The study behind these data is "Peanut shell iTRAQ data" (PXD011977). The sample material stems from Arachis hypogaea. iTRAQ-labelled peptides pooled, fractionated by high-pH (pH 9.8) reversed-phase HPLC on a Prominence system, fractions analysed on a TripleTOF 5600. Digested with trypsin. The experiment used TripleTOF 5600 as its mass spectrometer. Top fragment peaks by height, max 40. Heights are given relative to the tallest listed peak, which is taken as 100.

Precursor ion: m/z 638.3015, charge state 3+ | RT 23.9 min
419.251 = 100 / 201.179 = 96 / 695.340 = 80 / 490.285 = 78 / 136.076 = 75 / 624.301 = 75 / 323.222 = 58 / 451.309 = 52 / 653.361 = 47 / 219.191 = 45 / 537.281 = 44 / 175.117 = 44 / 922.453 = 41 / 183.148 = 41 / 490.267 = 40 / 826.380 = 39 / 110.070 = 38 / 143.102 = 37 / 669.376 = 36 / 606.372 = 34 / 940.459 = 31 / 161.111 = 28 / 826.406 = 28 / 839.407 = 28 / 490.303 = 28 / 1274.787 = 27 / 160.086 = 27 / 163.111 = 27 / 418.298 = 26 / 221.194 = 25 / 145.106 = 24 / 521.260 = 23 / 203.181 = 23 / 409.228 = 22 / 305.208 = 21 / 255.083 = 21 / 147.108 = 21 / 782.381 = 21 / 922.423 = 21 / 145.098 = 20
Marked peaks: 419.251 (b1), 695.340 (y7), 490.285 (b2), 136.076 (imm(Y)), 624.301 (y6), 653.361 (b3), 537.281 (y5), 175.117 (y1), 922.453 (b6-H2O), 826.380 (y8), 940.459 (b6), 839.407 (b5), 305.208 (cleaved tag), 782.381 (b4)
Peptide matches:
  [iTRAQ8plex]-NAYEGTFMASGGFTR - 99%
Modifications: an iTRAQ 8-plex tag on the N-terminus; Cleavages seen: 11 of 14; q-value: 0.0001